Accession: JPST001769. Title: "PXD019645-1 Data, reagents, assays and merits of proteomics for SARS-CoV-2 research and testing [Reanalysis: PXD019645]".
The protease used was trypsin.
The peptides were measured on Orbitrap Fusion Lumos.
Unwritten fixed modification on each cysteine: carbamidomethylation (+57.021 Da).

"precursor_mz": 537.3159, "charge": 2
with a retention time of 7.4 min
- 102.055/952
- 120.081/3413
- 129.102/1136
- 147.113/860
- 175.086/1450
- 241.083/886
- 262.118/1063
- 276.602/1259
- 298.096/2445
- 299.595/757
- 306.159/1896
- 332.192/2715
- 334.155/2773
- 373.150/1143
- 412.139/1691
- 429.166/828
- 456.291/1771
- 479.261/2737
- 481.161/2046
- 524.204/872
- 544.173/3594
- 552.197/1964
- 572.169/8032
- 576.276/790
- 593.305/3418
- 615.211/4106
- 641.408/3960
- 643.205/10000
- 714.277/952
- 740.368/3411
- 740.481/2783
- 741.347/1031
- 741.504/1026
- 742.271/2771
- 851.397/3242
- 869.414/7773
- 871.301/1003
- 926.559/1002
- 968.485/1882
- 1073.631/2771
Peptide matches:
1) FWVGKPIAR - 99%
Mods: none
Elemental formula: C53H80N14O10
Share of listed intensity explained: 21%
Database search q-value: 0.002
Measured neutral mass: 1072.617 Da
Order not fixed by the main ion series: G4-K5, P6-R9
Fragment matches:
ion	m/z
y4	456.29
y6	641.41
y7	740.48
y8	926.56
b2	334.16
a2	306.16
p	1073.63
imm F	120.08